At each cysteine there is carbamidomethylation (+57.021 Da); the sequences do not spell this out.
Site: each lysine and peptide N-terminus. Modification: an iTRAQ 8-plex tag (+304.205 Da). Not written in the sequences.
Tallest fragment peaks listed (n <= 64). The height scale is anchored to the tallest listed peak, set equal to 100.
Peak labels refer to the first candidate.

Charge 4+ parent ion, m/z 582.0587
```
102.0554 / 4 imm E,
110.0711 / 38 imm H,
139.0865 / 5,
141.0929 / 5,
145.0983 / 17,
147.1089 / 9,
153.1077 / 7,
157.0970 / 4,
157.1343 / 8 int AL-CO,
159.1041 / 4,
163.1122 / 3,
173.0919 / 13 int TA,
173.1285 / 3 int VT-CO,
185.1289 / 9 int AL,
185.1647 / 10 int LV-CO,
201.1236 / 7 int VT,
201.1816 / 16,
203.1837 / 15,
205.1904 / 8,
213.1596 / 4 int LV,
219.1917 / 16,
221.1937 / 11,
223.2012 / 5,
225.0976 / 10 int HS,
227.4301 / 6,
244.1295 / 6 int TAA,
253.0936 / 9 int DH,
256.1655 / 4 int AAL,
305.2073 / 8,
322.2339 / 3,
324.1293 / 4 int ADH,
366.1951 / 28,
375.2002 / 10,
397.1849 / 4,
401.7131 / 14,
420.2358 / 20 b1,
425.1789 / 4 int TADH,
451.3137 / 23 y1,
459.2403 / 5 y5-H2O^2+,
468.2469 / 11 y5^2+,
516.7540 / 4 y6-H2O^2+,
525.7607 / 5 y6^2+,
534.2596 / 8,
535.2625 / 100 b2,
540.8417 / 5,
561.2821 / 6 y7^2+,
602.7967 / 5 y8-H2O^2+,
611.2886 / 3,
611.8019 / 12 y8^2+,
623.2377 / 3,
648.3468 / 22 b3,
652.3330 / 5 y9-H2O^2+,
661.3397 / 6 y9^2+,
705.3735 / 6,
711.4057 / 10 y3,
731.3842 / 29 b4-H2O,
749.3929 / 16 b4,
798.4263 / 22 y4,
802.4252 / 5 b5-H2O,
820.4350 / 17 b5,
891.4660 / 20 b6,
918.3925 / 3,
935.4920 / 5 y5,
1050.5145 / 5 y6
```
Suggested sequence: DDITAALVTADHSEMK
Reliability: 99%
Close rivals: -
Mods: only the fixed ones; Molecular formula: C85[13C]14H165N25[15N]2O34S; Calculated monoisotopic mass: 2324.2143 Da; Mass error: -3.7 ppm; Bonds covered: 14 of 15; Protein: Tyrosine-protein phosphatase non-receptor type 23 (PTPN23, A0A452E193); Species: Capra hircus; Neutral mass: 2324.206 Da; Stretches of unproven order: E14-M15

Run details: The sample derives from Capra hircus. Sample conditions: strain: Anhui white goat; material: ovary; itraq mix: prepubertal and pubertal ovaries. Enzyme used for proteolysis: trypsin. These spectra were measured on Q Exactive HF.